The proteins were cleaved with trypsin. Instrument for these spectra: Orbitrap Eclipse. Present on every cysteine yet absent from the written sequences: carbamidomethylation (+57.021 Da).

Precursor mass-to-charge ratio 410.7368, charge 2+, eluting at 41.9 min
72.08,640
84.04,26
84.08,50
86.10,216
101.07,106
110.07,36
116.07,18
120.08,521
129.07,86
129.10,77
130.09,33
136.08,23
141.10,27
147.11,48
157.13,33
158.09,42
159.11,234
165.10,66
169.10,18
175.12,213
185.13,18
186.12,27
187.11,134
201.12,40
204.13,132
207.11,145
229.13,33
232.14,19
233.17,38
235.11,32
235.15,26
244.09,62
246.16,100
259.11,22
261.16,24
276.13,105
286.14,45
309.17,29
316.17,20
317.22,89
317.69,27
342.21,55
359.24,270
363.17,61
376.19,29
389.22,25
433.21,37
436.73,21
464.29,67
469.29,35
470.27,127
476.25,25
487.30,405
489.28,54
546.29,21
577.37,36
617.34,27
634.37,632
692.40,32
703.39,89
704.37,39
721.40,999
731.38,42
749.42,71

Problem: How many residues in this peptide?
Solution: The peptide has 7 residues.

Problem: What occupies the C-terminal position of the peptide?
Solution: Arginine, symbol R.

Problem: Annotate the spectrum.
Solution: [(175.12, "y1 +R"), (246.16, "y2 +A"), (359.24, "y3 +L"), (487.30, "y4 +Q"), (634.37, "y5 +F"), (317.69, "y5(2+)"), (721.40, "y6 +S"), (187.11, "b2 +VS"), (158.09, "y1-NH3"), (229.13, "y2-NH3"), (342.21, "y3-NH3"), (469.29, "y4-H2O"), (470.27, "y4-NH3"), (617.34, "y5-NH3"), (309.17, "y5-NH3(2+)"), (703.39, "y6-H2O"), (704.37, "y6-NH3"), (169.10, "b2-H2O"), (316.17, "b3-H2O"), (159.11, "a2"), (157.13, "int(LA-CO)"), (185.13, "int(LA)"), (207.11, "int(SF-CO)"), (235.11, "int(SF)"), (276.13, "int(FQ)"), (363.17, "int(SFQ)"), (389.22, "int(FQL)"), (476.25, "int(SFQL)"), (72.08, "Imm-V"), (84.04, "Imm-Q-NH3"), (86.10, "Imm-L/I"), (101.07, "Imm-Q"), (120.08, "Imm-F")]

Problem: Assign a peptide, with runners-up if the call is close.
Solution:
1. VSFQLAR, firm

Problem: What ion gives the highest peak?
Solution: m/z 721.40 is assigned as y6, that is, the last 6 residues (SFQLAR), charge 1+.

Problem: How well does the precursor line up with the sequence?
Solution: The expected m/z is 410.7374, making the error -1.5 ppm.

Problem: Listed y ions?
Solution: y1, y2, y3, y4, y5 and y6.

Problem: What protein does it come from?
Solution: Uncharacterized protein (TGME49_314080, A0A125YNQ9), residues 57 to 63.